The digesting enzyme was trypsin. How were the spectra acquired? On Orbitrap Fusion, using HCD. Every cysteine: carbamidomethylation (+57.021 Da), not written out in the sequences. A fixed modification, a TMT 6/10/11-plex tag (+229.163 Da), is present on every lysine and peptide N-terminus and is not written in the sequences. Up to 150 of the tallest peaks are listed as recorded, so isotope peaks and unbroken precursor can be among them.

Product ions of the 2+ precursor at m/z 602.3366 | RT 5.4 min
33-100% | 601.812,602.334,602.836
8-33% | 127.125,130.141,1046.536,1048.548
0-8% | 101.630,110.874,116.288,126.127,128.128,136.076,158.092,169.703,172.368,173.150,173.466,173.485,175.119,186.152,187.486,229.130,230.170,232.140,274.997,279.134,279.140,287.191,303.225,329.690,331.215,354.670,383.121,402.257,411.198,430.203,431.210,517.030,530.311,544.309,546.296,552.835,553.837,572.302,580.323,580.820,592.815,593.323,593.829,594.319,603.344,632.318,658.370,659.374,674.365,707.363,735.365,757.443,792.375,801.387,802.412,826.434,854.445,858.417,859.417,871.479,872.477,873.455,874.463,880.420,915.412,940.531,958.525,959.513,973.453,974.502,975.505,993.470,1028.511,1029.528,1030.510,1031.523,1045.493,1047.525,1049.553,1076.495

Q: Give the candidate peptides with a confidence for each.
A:
- TAQQVNSAR - secure

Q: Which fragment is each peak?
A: 602.334 -> parent^2 | 602.836 -> parent^2 13C | 127.125 -> reporter ion | 130.141 -> reporter ion | 175.119 -> y1 | 230.170 -> tag ion | 873.455 -> y8 | 593.323 -> parent-H2O^2 | 658.370 -> b4 | 593.829 -> parent-H2O^2 13C | 757.443 -> b5 | 126.127 -> reporter ion | 871.479 -> b6 | 530.311 -> b3 | 802.412 -> y7 | 874.463 -> y8 13C | 331.215 -> b1 | 872.477 -> b6 13C | 958.525 -> b7 | 402.257 -> b2 | 659.374 -> b4 13C | 158.092 -> y1-NH3 | 303.225 -> a1 | 546.296 -> y5 | 430.203 -> y4-NH3 | 128.128 -> reporter ion | 674.365 -> y6 | 854.445 -> b6-NH3 | 229.130 -> y2-NH3

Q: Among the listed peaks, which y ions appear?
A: y1, y5, y6, y7 and y8.

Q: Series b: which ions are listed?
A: b1, b2, b3, b4, b5, b6 and b7.